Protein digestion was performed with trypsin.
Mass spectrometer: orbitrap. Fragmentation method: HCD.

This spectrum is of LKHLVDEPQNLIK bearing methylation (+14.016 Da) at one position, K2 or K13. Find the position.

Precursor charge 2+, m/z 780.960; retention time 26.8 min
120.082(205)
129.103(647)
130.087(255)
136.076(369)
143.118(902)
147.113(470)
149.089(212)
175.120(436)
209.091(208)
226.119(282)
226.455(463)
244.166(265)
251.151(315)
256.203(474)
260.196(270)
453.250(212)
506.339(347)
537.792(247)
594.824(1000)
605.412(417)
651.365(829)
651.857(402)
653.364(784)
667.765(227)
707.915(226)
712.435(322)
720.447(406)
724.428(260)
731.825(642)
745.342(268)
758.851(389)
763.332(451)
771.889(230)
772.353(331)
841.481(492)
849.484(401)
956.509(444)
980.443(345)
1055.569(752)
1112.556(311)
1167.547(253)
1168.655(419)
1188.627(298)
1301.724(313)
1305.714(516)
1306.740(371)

Judged by b10++ at 594.824, y11++ at 653.364 and y9 at 1055.569, the fit is to K2 and not to K13. It sits on K2: LK[+14.0157]HLVDEPQNLIK.

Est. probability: 0.90
Peak annotations:
  147.11 y1
  260.20 y2
  712.44 y6
  841.48 y7
  956.51 y8
  1055.57 y9
  1168.66 y10
  1305.71 y11
  653.36 y11++
  724.43 y12++
  256.20 b2
  506.34 b4
  605.41 b5
  720.45 b6
  849.48 b7
  537.79 b9++
  1188.63 b10
  594.82 b10++
  1301.72 b11
  651.37 b11++
  707.92 b12++
  129.10 y1-H2O
  130.09 y1-NH3
  226.12 internal PQ
  251.15 internal HL